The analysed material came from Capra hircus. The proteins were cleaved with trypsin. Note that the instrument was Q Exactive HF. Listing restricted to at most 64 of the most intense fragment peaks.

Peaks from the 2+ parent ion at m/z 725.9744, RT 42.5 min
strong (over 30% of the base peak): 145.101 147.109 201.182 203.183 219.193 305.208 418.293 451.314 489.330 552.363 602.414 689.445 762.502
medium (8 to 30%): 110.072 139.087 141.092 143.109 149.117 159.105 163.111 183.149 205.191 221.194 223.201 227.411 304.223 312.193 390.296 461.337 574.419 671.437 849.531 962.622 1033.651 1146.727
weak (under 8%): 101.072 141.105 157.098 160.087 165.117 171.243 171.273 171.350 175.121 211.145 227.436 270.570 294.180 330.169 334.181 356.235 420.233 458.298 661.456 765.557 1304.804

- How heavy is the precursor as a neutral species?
  Taking the proton mass 1.00728 off the m/z and then multiplying by 2 gives 1449.934 Da.

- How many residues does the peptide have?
  8 residues.

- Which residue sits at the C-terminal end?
  Lysine, written K.

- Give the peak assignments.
  b1 (418.293) | b2 (489.330) | y4 (762.502) | b4 (689.445) | y2 (552.363) | b3 (602.414) | y1 (451.314) | a1 (390.296) | b4-H2O (671.437) | y5 (849.531) | y7 (1033.651) | y6 (962.622) | internal PI-CO (183.149) | a3 (574.419) | a2 (461.337) | internal PIT (312.193) | internal PI (211.145) | internal PIT-H2O (294.180) | a4 (661.456)

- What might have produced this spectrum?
  (itraq8)-IALSPITK(itraq8)
How sure: secure, 99%
Not ruled out: n/a

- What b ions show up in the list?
  b1, b2, b3 and b4.

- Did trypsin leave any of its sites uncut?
  The peptide contains none.

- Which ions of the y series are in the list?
  y1, y2, y4, y5, y6 and y7.

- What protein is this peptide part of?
  Nuclear pore complex protein Nup133 (NUP133, A0A452G6M0), residues 128 to 135; number of other genes with the same peptide: 4.